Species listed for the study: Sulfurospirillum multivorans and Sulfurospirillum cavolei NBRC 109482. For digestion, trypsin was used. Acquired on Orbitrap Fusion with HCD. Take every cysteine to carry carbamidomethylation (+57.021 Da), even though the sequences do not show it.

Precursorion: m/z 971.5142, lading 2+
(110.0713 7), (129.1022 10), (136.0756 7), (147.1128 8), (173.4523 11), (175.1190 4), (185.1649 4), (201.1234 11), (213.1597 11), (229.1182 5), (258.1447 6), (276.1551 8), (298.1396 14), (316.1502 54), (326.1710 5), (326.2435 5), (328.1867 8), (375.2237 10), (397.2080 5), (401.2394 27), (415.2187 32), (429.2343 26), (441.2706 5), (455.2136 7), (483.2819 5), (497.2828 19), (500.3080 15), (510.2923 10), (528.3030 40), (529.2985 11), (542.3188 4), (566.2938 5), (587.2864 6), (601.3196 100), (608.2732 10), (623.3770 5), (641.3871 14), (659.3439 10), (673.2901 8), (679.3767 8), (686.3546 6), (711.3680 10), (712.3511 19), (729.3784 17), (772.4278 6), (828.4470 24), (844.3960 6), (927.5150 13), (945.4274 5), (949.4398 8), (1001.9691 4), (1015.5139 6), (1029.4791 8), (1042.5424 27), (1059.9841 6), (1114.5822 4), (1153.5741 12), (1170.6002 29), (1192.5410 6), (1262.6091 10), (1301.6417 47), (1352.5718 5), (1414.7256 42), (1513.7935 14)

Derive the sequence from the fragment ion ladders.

Neutral mass 1941.014 Da (precursor m/z 971.5142, 2+).

With water plus a proton (19.018) as the starting point, the y ladder from the C-terminus reads:
y1 147.1128: +128.0950 = K
y2 276.1551: +129.0423 = E
y3 375.2237: +99.0686 = V
y5 601.3196: +226.0959 = a gap that fits E + P (order open)
y6 729.3784: +128.0588 = Q
y7 828.4470: +99.0686 = V
y8 927.5150: +99.0680 = V
y9 1042.5424: +115.0274 = D
y10 1170.6002: +128.0578 = Q
y11 1301.6417: +131.0415 = M
y12 1414.7256: +113.0839 = L/I
y13 1513.7935: +99.0679 = V
Between the last y ion and the whole peptide (MH+): 428.23 = residues left unassigned

b series | from N-terminus | start H+ (1.007):
b2 201.1234: +200.1161 = a gap that fits L/I + S, or T + V (order open)
b3 316.1502: +115.0268 = D
b4 429.2343: +113.0841 = L/I
b5 528.3030: +99.0687 = V
b6 641.3871: +113.0841 = L/I
b7 772.4278: +131.0407 = M
b9 1015.5139: +243.0861 = a gap that fits D + Q, or E + N, or G + W (order open)
b10 1114.5822: +99.0683 = V

Putting the steps together: [200.1161 Da]DLVLMQDVVQ[226.0959 Da]VEK. This is not a full sequence. L = Leu or Ile.

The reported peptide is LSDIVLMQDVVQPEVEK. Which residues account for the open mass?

Gap 200.1161 -> LS (200.116)
Gap 226.0959 -> PE (226.095)
Whole peptide: calculated 1941.013 Da, measured 1941.014.

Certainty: near certain
Fragment assignments: y5 601.3196; b3 316.1502; y11 1301.6417; y12 1414.7256; b5 528.3030; int(SDIV) 415.2187; y10 1170.6002; a4 401.2394; y9 1042.5424; b4 429.2343; y7 828.4470; y6-NH3 712.3511; y6 729.3784; a5 500.3080; y13 1513.7935; b6 641.3871; b3-H2O 298.1396; y8 927.5150; y10-NH3 1153.5741; b2 201.1234; int(IV) 213.1597; y3 375.2237; y6-H2O 711.3680; b5-H2O 510.2923; y1-H2O 129.1022; y2 276.1551; y1 147.1128; int(DIV) 328.1867; int(PEVE) 455.2136; b7 772.4278; y2-H2O 258.1447; b9 1015.5139; int(PEV) 326.1710; int(IVL) 326.2435; b6-H2O 623.3770; int(DI) 229.1182; int(DIVL) 441.2706; b10 1114.5822; int(IV-CO) 185.1649